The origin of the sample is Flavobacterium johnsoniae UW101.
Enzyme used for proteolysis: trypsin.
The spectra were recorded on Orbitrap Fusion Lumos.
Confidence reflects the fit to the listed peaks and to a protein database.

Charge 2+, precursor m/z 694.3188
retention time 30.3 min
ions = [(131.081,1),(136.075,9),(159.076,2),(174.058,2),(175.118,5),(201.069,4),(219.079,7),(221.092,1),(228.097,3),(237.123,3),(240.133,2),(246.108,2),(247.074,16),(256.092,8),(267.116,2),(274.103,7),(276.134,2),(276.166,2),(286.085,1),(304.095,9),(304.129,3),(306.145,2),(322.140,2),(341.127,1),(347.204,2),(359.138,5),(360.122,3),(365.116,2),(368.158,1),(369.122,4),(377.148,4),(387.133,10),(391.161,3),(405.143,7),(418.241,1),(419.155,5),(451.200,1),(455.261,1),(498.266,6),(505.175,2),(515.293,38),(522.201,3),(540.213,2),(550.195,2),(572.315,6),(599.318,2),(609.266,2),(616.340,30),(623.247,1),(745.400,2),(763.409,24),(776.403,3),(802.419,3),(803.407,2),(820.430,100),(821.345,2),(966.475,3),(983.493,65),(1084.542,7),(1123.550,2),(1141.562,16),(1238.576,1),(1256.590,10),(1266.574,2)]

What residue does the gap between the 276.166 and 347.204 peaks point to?
The step is 71.038; alanine (A) has residue mass 71.037 and matches it.

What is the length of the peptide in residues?
13 amino acid residues.

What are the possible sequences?
1. MDGTYGFTPAATR	very strong, 99%

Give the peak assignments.
131.081  int. GT-CO
136.075  Imm-Y
159.076  int. GT
175.118  y1
219.079  a2
221.092  int. YG
240.133  int. PAA
247.074  b2
256.092  int. DGT-H2O
274.103  int. DGT
276.166  y2
286.085  b3-H2O
304.095  b3
304.129  int. GTY-H2O
306.145  int. GFT
322.140  int. GTY
347.204  y3
368.158  int. YGF
377.148  a4
387.133  b4-H2O
405.143  b4
418.241  y4
498.266  y5-NH3
515.293  y5
550.195  b5-H2O
599.318  y6-NH3
616.340  y6
745.400  y7-H2O
763.409  y7
802.419  y8-H2O
803.407  y8-NH3
820.430  y8
966.475  y9-NH3
983.493  y9
1084.542  y10
1123.550  y11-H2O
1141.562  y11
1238.576  y12-H2O
1256.590  y12